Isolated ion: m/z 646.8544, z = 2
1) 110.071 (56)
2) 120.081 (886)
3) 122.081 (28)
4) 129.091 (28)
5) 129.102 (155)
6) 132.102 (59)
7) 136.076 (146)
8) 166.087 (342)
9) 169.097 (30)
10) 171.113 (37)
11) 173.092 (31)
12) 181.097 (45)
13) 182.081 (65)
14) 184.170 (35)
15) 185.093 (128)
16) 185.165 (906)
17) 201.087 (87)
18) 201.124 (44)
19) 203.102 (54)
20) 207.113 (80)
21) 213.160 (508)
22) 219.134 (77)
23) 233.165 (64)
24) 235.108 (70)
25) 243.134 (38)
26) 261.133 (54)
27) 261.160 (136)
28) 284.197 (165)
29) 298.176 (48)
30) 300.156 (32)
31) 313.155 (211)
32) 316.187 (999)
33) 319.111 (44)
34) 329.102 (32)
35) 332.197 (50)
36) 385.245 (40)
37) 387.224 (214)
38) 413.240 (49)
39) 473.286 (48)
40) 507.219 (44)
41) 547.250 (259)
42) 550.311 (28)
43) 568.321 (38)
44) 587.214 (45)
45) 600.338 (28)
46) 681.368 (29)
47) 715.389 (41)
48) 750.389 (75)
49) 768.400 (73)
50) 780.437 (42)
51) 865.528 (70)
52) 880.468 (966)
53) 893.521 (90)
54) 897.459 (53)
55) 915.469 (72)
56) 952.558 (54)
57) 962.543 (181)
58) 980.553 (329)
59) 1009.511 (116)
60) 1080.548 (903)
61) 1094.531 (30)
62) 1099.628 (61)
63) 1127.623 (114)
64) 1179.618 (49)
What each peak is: y1 at 166.09, y2 at 313.16, y7 at 880.47, y8 at 1009.51, y9 at 1080.55, y10 at 1179.62, b2 at 213.16, b3 at 284.20, b4 at 413.24, b7 at 780.44, b8 at 893.52, b9 at 980.55, b10 at 1127.62, b9-H2O at 962.54, a2 at 185.17, a4 at 385.25, a8 at 865.53, a9 at 952.56, a10 at 1099.63, internal-VA at 171.11, internal-AE-CO at 173.09, internal-AE at 201.09, internal-LS at 201.12, internal-SF-CO at 207.11, internal-SF at 235.11, internal-VAE at 300.16, internal-PRNLS at 568.32, internal-PRNLSF at 715.39, Imm-F at 120.08
Suggested sequence: LVAEPRNLSFF (99%)
Chemical formula: C61H93N15O16
Monoisotopic mass: 1291.6925 Da
Mass error: +1.4 ppm
Explained intensity: 66%
Cleavages seen: 8 of 10
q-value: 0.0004
Protein: Signal transducer and activator of transcription 1-alpha/beta (STAT1, P42224)
Organism: Homo sapiens
Neutral mass: 1291.694 Da

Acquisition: The study covers Homo sapiens and Human immunodeficiency virus 1. Recorded for this sample: strain: CD4.221-C*12:02; material: B lymphoblastoid cells; treatment: HIV-1 NL4-3 PolV472A infection; genotype: virus Pol V472A mutant; time: 3 days post infection; extract: HLA class I peptides (W6/32 immunoprecipitation); fraction: even fraction pool. Protease: none. Acquisition instrument: Q Exactive HF.